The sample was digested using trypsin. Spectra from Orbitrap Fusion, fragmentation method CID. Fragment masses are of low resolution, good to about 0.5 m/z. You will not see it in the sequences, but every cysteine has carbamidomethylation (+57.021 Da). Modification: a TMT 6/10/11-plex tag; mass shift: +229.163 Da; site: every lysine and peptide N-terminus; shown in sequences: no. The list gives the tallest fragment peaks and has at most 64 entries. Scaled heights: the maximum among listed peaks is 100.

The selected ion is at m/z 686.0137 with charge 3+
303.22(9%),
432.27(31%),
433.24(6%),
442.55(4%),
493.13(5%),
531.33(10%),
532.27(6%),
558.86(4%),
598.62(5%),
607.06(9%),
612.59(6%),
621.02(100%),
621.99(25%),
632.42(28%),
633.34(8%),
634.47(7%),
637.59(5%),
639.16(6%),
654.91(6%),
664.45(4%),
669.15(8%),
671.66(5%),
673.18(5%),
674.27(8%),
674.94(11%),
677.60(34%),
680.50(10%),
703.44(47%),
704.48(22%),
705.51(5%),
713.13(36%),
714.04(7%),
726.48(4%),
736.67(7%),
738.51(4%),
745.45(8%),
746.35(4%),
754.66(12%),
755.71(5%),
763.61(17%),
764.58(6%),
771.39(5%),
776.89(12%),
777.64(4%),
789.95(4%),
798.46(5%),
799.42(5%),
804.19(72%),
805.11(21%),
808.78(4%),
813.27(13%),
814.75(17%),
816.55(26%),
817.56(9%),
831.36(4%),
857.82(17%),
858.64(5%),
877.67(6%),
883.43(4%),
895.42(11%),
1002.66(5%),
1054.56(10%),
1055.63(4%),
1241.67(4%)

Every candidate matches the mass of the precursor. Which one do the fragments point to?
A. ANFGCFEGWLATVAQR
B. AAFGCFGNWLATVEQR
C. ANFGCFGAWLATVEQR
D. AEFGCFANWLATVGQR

B, namely AAFGCFGNWLATVEQR.

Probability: 99%
Annotated peaks: 303.22 (y2), 432.27 (y3), 531.33 (y4), 632.42 (y5), 703.44 (y6), 816.55 (y7), 1002.66 (y8), 558.86 (y9(2+)), 883.43 (b6), 1054.56 (b8), 621.02 (b9(2+)), 677.60 (b10(2+)), 713.13 (b11(2+)), 763.61 (b12(2+)), 813.27 (b13(2+)), 877.67 (b14(2+)), 798.46 (y7-18), 754.66 (b12-18(2+)), 804.19 (b13-18(2+)), 433.24 (y3 isotope), 633.34 (y5 isotope), 704.48 (y6 isotope), 817.56 (y7 isotope), 1055.63 (b8 isotope)